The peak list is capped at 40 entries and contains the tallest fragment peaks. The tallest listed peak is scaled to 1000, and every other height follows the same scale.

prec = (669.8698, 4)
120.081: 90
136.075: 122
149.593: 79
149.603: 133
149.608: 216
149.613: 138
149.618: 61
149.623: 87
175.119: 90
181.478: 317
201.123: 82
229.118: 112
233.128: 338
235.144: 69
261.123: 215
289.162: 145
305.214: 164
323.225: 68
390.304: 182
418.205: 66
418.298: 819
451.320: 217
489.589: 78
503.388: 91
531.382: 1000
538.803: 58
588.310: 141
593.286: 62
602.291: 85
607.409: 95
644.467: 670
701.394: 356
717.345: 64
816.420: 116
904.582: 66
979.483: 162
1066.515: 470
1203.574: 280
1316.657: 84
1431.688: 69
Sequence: (tmtpro)-LILPYVELDLHSYDLGIENR
P(correct): 0.99
Mods: a TMTpro tag on the N-terminus
Molecular formula: C117[13C]7H195N27[15N]2O36
Theoretical neutral mass: 2675.4495 Da
Precursor error: +0.2 ppm
Explained intensity: 78%
Cleavages seen: 15 of 19
Order taken from the database: P4-Y5, V6-L8, G16-I17
Explained peaks: 531.382 -> b2 | 418.298 -> b1 | 644.467 -> b3 | 1066.515 -> y9 | 701.394 -> y6 | 233.128 -> int(PY-CO) | 1203.574 -> y10 | 261.123 -> int(PY) | 390.304 -> a1 | 305.214 -> tag ion | 979.483 -> y8 | 289.162 -> y2 | 588.310 -> y5 | 136.075 -> imm. Y | 816.420 -> y7 | 229.118 -> int(VE) | 503.388 -> a2 | 175.119 -> y1 | 602.291 -> y10^2+ | 1316.657 -> y11 | 201.123 -> int(VE-CO) | 1431.688 -> y12 | 904.582 -> b5 | 418.205 -> y3 | 717.345 -> int(PYVELD) | 593.286 -> y10-H2O^2+

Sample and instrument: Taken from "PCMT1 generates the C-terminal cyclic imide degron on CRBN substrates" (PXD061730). Organisms in this study: Homo sapiens and Mus musculus. Sample conditions: run type: fraction series; material: hippocampus; tmt channels: wild type and Crbn knockout mice (4 each); fraction: 7. The digestion used trypsin. Spectra from Orbitrap Eclipse, fragmentation method HCD.